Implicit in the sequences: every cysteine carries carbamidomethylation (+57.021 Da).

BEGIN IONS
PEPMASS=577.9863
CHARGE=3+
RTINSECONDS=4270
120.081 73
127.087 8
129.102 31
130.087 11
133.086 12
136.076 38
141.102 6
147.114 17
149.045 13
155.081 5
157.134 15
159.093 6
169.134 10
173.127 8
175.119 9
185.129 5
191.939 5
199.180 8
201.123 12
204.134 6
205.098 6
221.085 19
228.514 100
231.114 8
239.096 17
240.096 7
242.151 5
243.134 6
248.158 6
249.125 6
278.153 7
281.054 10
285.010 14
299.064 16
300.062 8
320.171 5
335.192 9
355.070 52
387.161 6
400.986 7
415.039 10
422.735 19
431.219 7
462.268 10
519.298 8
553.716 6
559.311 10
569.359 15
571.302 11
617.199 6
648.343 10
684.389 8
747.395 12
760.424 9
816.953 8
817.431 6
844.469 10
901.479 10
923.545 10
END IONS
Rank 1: IAKEEIFGPVQ[Deamidated]QIMK 0.95; else IAKEEIFGPVQQ[Deamidated]IMK 0.05
Positional isomers that this scan does not fully resolve.
Explained intensity: 31%
Peak labels, taking the likeliest candidate: 120.081 -> immonium F, 129.102 -> y1-18, 422.735 -> y7(2+), 147.114 -> y1, 157.134 -> a2, 747.395 -> y6, 130.087 -> y1-17, 571.302 -> b5, 844.469 -> y7, 648.343 -> y5, 901.479 -> y8, 684.389 -> b6, 519.298 -> y4, 278.153 -> y2, 185.129 -> b2

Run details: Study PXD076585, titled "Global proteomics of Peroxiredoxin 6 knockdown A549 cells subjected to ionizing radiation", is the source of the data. organism=Homo sapiens. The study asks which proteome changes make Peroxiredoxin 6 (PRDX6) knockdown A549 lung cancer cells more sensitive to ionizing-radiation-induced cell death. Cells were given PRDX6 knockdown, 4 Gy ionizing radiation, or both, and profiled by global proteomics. Sample conditions: strain: A549; material: cells. Cleavage enzyme: trypsin. MS/MS on Orbitrap Exploris 480, fragmentation by HCD.